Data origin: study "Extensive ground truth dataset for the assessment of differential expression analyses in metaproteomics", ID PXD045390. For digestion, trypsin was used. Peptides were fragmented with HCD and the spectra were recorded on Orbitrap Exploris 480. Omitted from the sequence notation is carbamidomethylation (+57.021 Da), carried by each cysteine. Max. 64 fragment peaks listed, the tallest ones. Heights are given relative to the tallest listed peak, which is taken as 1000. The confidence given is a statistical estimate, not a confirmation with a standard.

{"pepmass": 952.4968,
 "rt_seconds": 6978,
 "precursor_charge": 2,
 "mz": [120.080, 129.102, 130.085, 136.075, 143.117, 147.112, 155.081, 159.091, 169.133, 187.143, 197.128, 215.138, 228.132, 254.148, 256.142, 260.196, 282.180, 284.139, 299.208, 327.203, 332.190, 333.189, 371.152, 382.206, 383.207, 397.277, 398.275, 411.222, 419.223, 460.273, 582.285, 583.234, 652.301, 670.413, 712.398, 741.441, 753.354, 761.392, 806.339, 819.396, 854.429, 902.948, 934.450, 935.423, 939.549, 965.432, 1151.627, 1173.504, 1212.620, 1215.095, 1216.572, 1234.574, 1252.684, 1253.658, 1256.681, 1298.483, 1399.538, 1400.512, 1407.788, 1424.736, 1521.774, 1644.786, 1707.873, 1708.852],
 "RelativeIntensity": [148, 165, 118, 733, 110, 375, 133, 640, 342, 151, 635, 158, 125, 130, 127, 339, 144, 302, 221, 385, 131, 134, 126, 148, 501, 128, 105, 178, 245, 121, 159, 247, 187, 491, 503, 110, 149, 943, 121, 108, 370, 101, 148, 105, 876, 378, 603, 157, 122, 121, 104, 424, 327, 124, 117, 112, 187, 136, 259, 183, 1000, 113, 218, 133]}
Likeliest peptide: VPWPGDTPDPTAPLAELK (prob. 99%)
Elemental formula: C88H134N20O27
Theoretical neutral mass: 1902.9727 Da
Backbone bonds with an ion: 12 of 17
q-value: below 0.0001
Measured neutral mass: 1902.979 Da
Order not shown by the fragments: G5-D6, P8-D9, P10-T11, P13-L14, A15-E16
Annotated peaks: y1 at 147.112; y2 at 260.196; y4 at 460.273; y6 at 670.413; y7 at 741.441; y9 at 939.549; y11 at 1151.627; y12 at 1252.684; y14 at 1424.736; y15 at 1521.774; y15^2+ at 761.392; y16^2+ at 854.429; y17^2+ at 902.948; b2 at 197.128; b3 at 383.207; b6 at 652.301; b7 at 753.354; b9 at 965.432; b12 at 1234.574; b16 at 1644.786; y1-H2O at 129.102; y1-NH3 at 130.085; b12-H2O at 1216.572; a2 at 169.133; int PG at 155.081; int PW-CO at 256.142; int APL at 282.180; int PW at 284.139; int PGDT at 371.152; int PLAE at 411.222; int PGDTPD at 583.234; Imm-W at 159.091